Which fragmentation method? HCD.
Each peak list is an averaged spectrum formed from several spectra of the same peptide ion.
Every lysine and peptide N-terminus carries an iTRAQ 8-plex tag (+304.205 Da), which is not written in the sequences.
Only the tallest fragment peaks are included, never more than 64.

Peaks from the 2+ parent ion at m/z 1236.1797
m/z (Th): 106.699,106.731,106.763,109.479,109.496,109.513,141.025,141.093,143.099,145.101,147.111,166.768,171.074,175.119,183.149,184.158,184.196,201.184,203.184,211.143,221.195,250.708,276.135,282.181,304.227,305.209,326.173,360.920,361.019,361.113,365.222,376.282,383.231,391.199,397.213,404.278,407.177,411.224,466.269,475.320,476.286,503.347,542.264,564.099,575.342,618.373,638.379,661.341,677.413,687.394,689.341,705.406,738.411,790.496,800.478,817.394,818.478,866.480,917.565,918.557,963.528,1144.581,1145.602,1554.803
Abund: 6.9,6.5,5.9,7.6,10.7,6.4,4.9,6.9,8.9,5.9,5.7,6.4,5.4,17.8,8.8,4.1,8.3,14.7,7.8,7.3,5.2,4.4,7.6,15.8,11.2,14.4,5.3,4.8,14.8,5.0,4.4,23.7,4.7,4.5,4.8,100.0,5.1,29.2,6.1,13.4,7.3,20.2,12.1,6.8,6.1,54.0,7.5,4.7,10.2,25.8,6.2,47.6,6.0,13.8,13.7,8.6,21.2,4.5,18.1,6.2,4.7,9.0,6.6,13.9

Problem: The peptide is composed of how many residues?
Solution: Residue count: 19.

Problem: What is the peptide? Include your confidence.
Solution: VVDSLVPLAEMFQYVSTLR
P(correct): 0.99
Other candidates: -

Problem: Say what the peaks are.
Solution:
  404.278 b1
  618.373 b3
  705.406 b4
  411.224 internal PLAE
  687.394 b4-H2O
  376.282 a1
  818.478 b5
  503.347 b2
  917.565 b6
  175.119 y1
  282.181 internal PLA
  305.209 intact tag
  1554.803 y13
  790.496 a5
  800.478 b5-H2O
  542.264 internal PLAEM
  677.413 a4
  1144.581 y9
  183.149 internal PL-CO
  276.135 internal FQ
  476.286 y4
  211.143 internal PL
  1145.602 y9 13C
  918.557 b6 13C
  575.342 y5
  738.411 y6
  407.177 internal MFQ
  866.480 y7
  391.199 internal QYV

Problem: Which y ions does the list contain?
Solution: y1, y4, y5, y6, y7, y9 and y13.

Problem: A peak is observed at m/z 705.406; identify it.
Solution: Ion b4 is the peak at m/z 705.406: the first 4 residues (VVDS), charge 1+.